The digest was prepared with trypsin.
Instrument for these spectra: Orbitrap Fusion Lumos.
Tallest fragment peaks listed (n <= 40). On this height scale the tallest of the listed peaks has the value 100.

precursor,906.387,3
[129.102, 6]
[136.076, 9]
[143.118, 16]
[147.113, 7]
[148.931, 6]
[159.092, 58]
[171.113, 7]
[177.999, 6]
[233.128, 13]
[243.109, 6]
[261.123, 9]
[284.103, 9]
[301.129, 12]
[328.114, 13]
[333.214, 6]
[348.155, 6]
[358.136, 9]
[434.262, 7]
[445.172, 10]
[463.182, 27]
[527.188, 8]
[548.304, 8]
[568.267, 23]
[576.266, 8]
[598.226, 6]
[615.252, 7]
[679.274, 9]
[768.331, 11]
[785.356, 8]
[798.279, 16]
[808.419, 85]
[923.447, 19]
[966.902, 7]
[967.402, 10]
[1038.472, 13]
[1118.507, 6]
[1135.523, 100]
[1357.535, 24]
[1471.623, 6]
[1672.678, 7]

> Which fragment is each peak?
1135.523,y(10)
808.419,y(7)
159.092,Imm-W
463.182,int PYSD
1357.535,y(11)
568.267,y(10) 2+
923.447,y(8)
143.118,a(2)
798.279,int PYSDLC(cys)
1038.472,y(9)
328.114,int PDD
233.128,int PY-CO
301.129,int WN
768.331,b(7)-NH3
967.402,y(16) 2+ isotope
136.076,Imm-Y
358.136,int NQD
261.123,int PY
679.274,y(11) 2+
548.304,y(5)
576.266,int PYSDL
785.356,b(7)
966.902,y(16) 2+
434.262,y(4)
171.113,b(2)
147.113,y(1)
1672.678,y(14)
129.102,y(1)-H2O
333.214,y(3)
1118.507,y(10)-NH3
348.155,int PYS
243.109,int NQ

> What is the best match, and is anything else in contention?
AVWNQDAPYSDLC(cys)PDDPYNTSVK 0.90

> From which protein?
Trypsin (D2S45_05970, A0A3R7WHD5), residues 147 to 169 (shared; other genes: 7).